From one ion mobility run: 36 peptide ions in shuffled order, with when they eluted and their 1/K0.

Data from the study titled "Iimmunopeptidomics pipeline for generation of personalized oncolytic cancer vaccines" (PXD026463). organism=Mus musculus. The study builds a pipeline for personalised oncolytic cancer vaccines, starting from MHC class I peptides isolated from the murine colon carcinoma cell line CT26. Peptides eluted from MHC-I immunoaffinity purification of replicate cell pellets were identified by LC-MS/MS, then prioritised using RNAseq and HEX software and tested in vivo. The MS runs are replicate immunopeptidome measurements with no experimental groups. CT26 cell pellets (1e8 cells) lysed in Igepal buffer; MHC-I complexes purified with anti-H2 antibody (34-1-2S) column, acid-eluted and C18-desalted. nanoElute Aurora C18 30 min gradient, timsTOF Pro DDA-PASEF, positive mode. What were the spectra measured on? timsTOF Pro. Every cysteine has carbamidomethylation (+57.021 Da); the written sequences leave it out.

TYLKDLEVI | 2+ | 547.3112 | 23.3 min | 0.935
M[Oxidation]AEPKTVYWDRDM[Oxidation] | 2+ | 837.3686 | 13.8 min | 1.085
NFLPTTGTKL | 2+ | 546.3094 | 19.8 min | 0.870
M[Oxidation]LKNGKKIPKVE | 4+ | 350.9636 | 3.4 min | 0.714
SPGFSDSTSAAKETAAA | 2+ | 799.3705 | 13.6 min | 1.061
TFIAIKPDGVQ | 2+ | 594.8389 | 19.5 min | 0.904
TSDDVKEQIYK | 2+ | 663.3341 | 11.1 min | 1.007
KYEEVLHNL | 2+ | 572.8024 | 15.7 min | 0.916
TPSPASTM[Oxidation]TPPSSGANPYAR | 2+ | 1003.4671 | 13.6 min | 1.182
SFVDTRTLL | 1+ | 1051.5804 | 22.3 min | 1.055
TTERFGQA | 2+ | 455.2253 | 4.6 min | 0.794
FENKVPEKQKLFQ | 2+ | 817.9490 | 13.2 min | 1.100
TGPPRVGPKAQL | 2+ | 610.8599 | 12.1 min | 0.947
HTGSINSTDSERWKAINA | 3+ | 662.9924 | 13.1 min | 0.926
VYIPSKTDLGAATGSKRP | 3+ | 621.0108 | 14.1 min | 0.953
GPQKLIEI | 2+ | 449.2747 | 19.4 min | 0.817
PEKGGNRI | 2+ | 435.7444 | 2.2 min | 0.701
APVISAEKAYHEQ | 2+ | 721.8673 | 15.4 min | 1.061
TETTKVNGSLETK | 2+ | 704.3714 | 9.5 min | 1.002
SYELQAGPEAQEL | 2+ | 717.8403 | 21.5 min | 0.997
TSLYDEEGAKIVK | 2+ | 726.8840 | 14.9 min | 1.073
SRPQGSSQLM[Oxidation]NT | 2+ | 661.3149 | 3.8 min | 0.954
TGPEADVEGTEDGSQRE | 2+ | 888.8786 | 12.2 min | 1.088
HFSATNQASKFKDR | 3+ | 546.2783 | 9.0 min | 0.840
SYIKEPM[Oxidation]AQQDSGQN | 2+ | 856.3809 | 12.0 min | 1.101
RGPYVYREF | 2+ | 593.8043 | 13.9 min | 0.925
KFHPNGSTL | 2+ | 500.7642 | 9.0 min | 0.852
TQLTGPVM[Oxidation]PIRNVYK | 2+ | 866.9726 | 16.2 min | 1.115
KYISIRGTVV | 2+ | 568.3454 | 15.2 min | 0.935
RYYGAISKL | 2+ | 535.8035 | 13.2 min | 0.902
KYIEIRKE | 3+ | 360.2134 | 9.0 min | 0.718
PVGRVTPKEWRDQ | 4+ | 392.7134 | 11.9 min | 0.766
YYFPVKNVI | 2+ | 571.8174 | 23.4 min | 0.916
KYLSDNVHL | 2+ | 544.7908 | 14.8 min | 0.917
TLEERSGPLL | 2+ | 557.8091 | 17.4 min | 0.898
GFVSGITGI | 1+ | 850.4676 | 25.3 min | 0.943